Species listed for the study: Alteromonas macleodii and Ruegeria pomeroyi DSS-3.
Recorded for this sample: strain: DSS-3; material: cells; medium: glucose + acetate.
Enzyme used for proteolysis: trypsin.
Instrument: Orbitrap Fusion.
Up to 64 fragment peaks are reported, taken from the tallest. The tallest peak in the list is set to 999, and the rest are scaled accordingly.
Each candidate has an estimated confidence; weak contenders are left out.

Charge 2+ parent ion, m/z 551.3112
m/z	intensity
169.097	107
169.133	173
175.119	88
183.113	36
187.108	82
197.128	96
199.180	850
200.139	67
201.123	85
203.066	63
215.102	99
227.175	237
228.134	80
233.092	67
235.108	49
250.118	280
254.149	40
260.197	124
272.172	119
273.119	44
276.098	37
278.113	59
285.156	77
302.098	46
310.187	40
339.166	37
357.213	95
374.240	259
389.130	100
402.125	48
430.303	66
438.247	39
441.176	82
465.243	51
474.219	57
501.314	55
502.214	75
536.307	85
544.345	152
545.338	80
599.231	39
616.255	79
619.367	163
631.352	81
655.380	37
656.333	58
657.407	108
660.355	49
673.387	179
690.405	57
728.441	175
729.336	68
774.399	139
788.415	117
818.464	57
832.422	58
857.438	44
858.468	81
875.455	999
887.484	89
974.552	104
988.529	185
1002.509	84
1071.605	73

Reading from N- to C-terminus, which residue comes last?
Lysine, i.e. K.

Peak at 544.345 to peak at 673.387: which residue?
For a gap of 129.042, the match is glutamate (E), with residue mass 129.043.

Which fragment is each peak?
y2 +IK 260.197; y3 +N 374.240; y5 +GI 544.345; y6 +E 673.387; y7 +D 788.415; y9 +LS 988.529; b2 +IL 227.175; y3-NH3 357.213; y6-H2O 655.380; y8-H2O 857.438; a2 199.180; internal-LS-H2O 183.113; internal-IN-CO 200.139; internal-LS 201.123; internal-SD 203.066; internal-IN 228.134; internal-GIN 285.156; internal-DEG 302.098; internal-SDEG 389.130

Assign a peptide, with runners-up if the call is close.
ILSDEGINIK, 99%
Likely interfering peptide: NYYAAPVGGAAPHIPR (3+), giving y1 175.119; y2 272.172; b2 278.113; b3 441.176; y5 619.367; y6 690.405; y8 818.464; y10 974.552; y11 1071.605